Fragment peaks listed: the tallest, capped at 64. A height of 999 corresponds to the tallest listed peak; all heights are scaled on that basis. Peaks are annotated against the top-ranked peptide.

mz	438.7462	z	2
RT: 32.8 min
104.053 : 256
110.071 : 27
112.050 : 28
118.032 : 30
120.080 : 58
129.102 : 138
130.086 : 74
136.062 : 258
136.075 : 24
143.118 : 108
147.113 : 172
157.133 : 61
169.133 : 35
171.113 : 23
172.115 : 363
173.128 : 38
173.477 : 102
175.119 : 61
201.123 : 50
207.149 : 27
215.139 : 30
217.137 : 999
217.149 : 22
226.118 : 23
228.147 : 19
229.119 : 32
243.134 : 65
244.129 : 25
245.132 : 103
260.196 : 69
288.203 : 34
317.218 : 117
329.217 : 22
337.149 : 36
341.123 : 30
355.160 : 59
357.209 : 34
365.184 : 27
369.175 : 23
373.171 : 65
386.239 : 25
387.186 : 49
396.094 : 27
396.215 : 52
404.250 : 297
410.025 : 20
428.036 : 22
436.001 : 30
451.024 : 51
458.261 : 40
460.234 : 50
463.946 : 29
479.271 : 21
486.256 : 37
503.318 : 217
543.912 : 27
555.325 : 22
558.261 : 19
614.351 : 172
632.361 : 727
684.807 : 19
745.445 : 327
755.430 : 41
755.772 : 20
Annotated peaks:
104.053	imm. M
129.102	y1-18
130.086	y1-17
143.118	GL-28 internal
147.113	y1
171.113	GL internal
201.123	EV-28 internal
215.139	IE-28 internal
217.137	a2
226.118	VSG-18 internal
229.119	EV internal
243.134	IE internal
244.129	VSG internal
245.132	b2
260.196	y2
317.218	y3
373.171	EVSG internal
386.239	y4-18
404.250	y4
503.318	y5
614.351	y6-18
632.361	y6
745.445	y7
Peptide: MIEVSGLK (confidence 99%)
Modified residues: none | Molecular formula: C38H69N9O12S | Calculated monoisotopic mass: 875.4786 Da | Error: -0.9 ppm | Cleavages seen: 7 of 7 | Taxon: Alicyclobacillus acidoterrestris

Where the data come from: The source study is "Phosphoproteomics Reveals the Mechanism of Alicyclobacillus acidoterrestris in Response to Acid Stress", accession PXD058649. Taxonomy: Alicyclobacillus acidoterrestris. The study asks how the juice-spoilage bacterium Alicyclobacillus acidoterrestris responds to acid stress at the level of protein phosphorylation. Log-phase cells were moved into medium at pH 2.0, 2.5, 3.0 or 4.0 (control) for 20 or 60 minutes and analysed by quantitative phosphoproteomics. Sample conditions: material: cells; medium: AAM medium. Proteins were digested with trypsin. Spectra were acquired by HCD fragmentation; the instrument was Q Exactive HF.